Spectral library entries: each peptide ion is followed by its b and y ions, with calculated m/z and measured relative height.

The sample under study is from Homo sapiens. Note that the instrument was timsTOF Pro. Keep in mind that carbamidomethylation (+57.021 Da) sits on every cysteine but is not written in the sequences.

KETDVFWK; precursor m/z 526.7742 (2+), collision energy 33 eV
333.192	7289 <y(2)>
474.219	5937 <b(4)>
480.261	6977 <y(3)>
573.288	5522 <b(5)>
579.329	7914 <y(4)>
694.356	9999 <y(5)>
720.356	937 <b(6)>
795.404	6562 <y(6)>
924.446	3855 <y(7)>

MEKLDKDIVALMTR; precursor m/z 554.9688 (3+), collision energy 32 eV
407.207	6113 <y(3)>
430.713	6747 <b(7)^2>
487.255	5000 <b(8)^2>
502.269	9999 <b(4)>
520.291	6904 <y(4)>
523.805	6747 <y(9)^2>
591.328	9364 <y(5)>
617.296	6430 <b(5)>
690.397	6664 <y(6)>
701.908	6347 <y(12)^2>
745.391	1983 <b(6)>
803.481	7856 <y(7)>
860.418	4126 <b(7)>
918.508	6030 <y(8)>
1143.608	2380 <b(10)>

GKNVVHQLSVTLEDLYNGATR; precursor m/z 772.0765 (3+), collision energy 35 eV
404.225	5048 <y(4)>
438.756	9438 <b(8)^2>
498.303	9438 <b(5)>
518.268	9999 <y(5)>
626.812	8129 <y(11)^2>
638.872	4860 <b(12)^2>
681.331	6542 <y(6)>
703.394	8783 <b(13)^2>
760.907	6357 <b(14)^2>
763.421	3364 <b(7)>
794.416	2149 <y(7)>
817.449	8876 <b(15)^2>
876.505	5234 <b(8)>
909.442	7475 <y(8)>
1038.485	6166 <y(9)>
1151.569	841 <y(10)>
1163.653	2430 <b(11)>